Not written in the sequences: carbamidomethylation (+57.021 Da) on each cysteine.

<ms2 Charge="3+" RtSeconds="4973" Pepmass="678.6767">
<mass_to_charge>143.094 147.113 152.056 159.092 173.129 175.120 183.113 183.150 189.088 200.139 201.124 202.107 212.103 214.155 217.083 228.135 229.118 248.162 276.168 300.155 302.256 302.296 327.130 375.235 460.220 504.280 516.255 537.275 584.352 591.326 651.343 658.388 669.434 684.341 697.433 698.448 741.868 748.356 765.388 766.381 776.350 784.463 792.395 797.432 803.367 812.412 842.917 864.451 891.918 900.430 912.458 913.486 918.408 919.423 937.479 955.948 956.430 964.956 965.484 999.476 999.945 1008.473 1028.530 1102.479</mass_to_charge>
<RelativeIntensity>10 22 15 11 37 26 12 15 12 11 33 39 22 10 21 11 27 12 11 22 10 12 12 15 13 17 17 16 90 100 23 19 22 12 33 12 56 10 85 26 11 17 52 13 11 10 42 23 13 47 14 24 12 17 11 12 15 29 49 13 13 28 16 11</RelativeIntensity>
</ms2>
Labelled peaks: 765.388 y6, 201.124 a2, 229.118 b2, 175.120 y1, 864.451 y7, 651.343 y5, 300.155 b3, 504.280 y4, 375.235 y3, 748.356 y6-NH3, 812.412 b8
Best match: LDALNGLDEGATVNFESLR
Conf.: 0.99
Lower-ranked matches: nothing close
Error: +0.8 ppm
Matched intensity: 20%
Bond coverage: 9 of 18
Protein: Chloroplast 50S ribosomal protein L15 (PRP, D7FKW4)
Organism: Ectocarpus siliculosus
Measured neutral mass: 2033.008 Da
Order not fixed by the main ion series: L1-D2, L4-D8, E9-T12, S17-L18

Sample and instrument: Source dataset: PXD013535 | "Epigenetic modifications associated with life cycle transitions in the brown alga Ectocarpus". The specimen is from Ectocarpus siliculosus. Protease: trypsin. Recorded with HCD fragmentation (instrument: Q Exactive HF-X).